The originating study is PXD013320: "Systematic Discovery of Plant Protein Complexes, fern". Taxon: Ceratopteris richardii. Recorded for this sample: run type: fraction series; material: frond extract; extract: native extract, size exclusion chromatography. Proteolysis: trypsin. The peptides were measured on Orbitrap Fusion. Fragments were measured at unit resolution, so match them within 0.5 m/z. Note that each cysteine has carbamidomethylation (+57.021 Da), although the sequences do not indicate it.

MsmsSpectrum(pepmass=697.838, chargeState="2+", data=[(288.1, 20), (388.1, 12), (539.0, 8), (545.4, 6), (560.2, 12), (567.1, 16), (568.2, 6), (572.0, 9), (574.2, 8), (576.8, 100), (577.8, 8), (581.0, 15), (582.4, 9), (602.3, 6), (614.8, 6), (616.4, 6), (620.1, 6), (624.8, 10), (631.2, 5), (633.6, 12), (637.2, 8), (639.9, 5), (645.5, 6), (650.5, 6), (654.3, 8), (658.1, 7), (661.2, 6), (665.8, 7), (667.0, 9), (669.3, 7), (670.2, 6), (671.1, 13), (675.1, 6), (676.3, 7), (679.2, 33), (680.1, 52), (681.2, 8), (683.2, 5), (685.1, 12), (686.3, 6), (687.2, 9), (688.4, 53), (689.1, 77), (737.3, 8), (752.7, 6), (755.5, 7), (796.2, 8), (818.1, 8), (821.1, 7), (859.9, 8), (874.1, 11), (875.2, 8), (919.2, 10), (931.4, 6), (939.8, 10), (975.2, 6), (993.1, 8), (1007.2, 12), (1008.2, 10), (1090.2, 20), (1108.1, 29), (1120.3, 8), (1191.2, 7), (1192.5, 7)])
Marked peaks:
- y4, 388.1
- y6, 574.2
- y7, 737.3
- y11²⁺, 581.0
- y12²⁺, 654.3
- b6, 658.1
- b7, 821.1
- b9, 1007.2
- b10, 1120.3
- b11, 1191.2
- b12²⁺, 624.8
- b3-H2O or y6²⁺, 288.1
- b8-H2O or y8, 874.1
- precursor-H2O²⁺, 689.1
- b9 13C, 1008.2
Putative peptide: SFASQHYADLAGK (almost certain, 99%)
PTMs: none
Theoretical neutral mass: 1393.6626 Da
Share of listed intensity explained: 26%
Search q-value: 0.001
Species: Ceratopteris richardii
Measured neutral mass: 1393.661 Da